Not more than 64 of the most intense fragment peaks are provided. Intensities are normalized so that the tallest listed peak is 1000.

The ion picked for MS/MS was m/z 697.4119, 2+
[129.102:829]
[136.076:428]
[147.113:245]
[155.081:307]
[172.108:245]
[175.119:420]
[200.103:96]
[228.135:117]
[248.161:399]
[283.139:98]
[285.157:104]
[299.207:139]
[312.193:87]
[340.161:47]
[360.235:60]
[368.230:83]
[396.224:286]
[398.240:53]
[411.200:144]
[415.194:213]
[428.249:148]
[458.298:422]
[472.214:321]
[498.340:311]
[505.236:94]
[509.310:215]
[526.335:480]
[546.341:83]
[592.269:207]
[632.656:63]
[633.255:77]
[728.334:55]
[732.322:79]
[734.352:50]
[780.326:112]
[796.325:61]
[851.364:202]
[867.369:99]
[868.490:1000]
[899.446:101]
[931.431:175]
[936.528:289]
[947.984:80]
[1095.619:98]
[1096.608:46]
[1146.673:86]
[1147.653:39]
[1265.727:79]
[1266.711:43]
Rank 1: KGINIPANQPITK
Match confidence: 99%
Mods: none; Chemical formula: C62H108N18O18; Theoretical neutral mass: 1392.8089 Da; Share of listed intensity explained: 58%; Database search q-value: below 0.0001; Source protein: Serine-protein kinase ATM (Atm, Q62388); Position in protein: 2653-2665; Organism: Mus musculus; Neutral mass: 1392.809 Da
Identified fragments: y1-H2O at 129.102 | y1 at 147.113 | int IN at 228.135 | y2 at 248.161 | int PAN at 283.139 | int GIN at 285.157 | b3 at 299.207 | int PIT at 312.193 | int NQP at 340.161 | b4-NH3 at 396.224 | int GINI at 398.240 | int PANQ at 411.200 | y4 at 458.298 | a5 at 498.340 | b5-NH3 at 509.310 | b5 at 526.335 | y8 at 868.490 | b9 at 936.528 | y10 at 1095.619 | b11 at 1146.673 | y12 at 1265.727

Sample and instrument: Sample species: Mus musculus. Sample conditions: material: nuclear extract; extract: GFP-trap immunoprecipitate. The protease used was trypsin. Peptides were fragmented with HCD and the spectra were recorded on Q Exactive HF-X.